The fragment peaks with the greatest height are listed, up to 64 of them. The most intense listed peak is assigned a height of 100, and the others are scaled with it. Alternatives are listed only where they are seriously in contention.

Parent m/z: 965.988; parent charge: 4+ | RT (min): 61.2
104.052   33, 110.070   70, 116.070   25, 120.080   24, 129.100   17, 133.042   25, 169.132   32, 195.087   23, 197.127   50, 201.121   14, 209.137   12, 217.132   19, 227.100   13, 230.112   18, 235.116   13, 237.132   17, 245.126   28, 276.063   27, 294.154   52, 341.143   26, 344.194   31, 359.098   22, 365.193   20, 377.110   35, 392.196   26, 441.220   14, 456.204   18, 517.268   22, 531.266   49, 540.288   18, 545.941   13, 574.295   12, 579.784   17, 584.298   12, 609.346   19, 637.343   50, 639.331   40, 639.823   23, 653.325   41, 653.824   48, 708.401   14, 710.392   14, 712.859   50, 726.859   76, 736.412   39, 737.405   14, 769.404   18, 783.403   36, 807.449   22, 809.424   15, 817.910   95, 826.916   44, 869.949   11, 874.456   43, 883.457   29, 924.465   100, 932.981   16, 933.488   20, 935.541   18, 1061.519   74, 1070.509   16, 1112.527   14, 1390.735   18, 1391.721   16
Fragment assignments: 116.070 [y1 +P], 230.112 [y2 +N], 456.204 [y4 +PE], 584.298 [y5 +K], 1390.735 [y13], 639.331 [b5], 809.424 [b7 +VA], 924.465 [b8 +D], 1061.519 [b9 +H], 531.266 [b9(2+)], 579.784 [b10(2+) +P], 653.325 [b11(2+) +F], 726.859 [b12(2+) +F], 783.403 [b13(2+) +I], 826.916 [b14(2+) +S], 883.457 [b15(2+) +L], 932.981 [b16(2+) +V], 1070.509 [b18(2+) +C[+57.0215]D], 341.143 [y3-18], 736.412 [y14-18(2+)], 1391.721 [y25-18(2+)], 817.910 [b14-18(2+)], 874.456 [b15-18(2+)], 1112.527 [b19-17(2+)], 169.132 [internal VP-28], 195.087 [internal GH], 197.127 [internal VP], 201.121 [internal IS], 209.137 [internal HV-28], 217.132 [internal PF-28], 227.100 [internal PE], 235.116 [internal HP], 237.132 [internal HV], 245.126 [internal PF], 276.063 [internal C[+57.0215]D], 294.154 [internal VGH], 344.194 [internal PVF], 359.098 [internal C[+57.0215]DT-18], 365.193 [internal GHVA], 377.110 [internal C[+57.0215]DT], 392.196 [internal PFF], 441.220 [internal FVGH], 637.343 [internal PVFVGH], 104.052 [Imm-M], 110.070 [Imm-H], 120.080 [Imm-F], 133.042 [Imm-C(cam)], 653.824 [b11(2+) isotope], 933.488 [b16(2+) isotope]
Potential peptides:
* RHPTFVADHPFFISLVC[+57.0215]DTMVPVFVGHVAKPENP [probable, 90%]
PTMs: carbamidomethylation on C17; Elemental formula: C179H266N46O46S2; Calculated mass: 3859.9331 Da; Bond coverage: 17 of 33; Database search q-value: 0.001; Protein match: Serpin B3 (CSKR_102031, A0A8T1MY14); Taxon: Clonorchis sinensis; Neutral mass: 3859.923 Da; Order not shown by the fragments: R1-F5, V6-A7, C17-D18, T19-V21, P22-A29, P31-E32

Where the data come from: The study's record names Rattus norvegicus and Clonorchis sinensis. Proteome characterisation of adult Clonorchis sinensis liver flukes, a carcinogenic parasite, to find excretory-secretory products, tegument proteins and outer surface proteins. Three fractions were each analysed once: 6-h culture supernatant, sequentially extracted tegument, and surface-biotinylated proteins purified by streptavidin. Recorded for this sample: time: adult stage. For digestion, trypsin was used. Measurements were performed with LTQ Orbitrap Elite as the instrument.